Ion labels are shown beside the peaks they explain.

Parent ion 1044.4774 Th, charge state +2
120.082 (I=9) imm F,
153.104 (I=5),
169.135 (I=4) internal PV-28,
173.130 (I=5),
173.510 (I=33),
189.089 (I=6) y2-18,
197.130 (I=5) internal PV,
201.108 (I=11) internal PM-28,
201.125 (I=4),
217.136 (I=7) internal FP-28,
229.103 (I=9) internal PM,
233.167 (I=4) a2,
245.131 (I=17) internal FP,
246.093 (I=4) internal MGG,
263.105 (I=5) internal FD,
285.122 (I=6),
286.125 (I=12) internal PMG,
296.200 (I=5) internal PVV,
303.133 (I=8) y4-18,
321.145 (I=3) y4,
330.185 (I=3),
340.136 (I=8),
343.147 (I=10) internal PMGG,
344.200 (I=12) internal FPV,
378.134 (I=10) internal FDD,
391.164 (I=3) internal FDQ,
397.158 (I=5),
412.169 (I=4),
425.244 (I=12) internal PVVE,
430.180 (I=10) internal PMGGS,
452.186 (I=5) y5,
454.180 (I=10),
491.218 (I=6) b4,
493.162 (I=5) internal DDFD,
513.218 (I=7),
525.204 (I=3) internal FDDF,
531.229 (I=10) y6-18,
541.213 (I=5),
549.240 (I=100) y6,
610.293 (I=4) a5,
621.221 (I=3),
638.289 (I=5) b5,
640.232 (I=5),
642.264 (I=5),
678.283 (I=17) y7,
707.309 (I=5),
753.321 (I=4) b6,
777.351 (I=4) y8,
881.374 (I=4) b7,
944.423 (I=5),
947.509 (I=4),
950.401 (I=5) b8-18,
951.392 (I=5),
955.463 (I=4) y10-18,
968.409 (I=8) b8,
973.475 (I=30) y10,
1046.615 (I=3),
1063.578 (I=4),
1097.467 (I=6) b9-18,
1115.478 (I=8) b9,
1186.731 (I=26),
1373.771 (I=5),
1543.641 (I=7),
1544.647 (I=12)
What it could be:
- LFDDFDQSFPVVEPMGGST (prob. 0.99)
Molecular formula: C94H134N20O32S
Calculated mass: 2086.9194 Da
Precursor mass error: +10.0 ppm
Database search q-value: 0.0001
Protein: Alkyl/aryl-sulfatase BDS1 (BDS1, Q08347)

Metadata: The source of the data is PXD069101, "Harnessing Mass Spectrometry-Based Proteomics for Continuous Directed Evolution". The sample was obtained from Saccharomyces cerevisiae. Proteolysis was carried out with trypsin. Fragment ions were generated by HCD.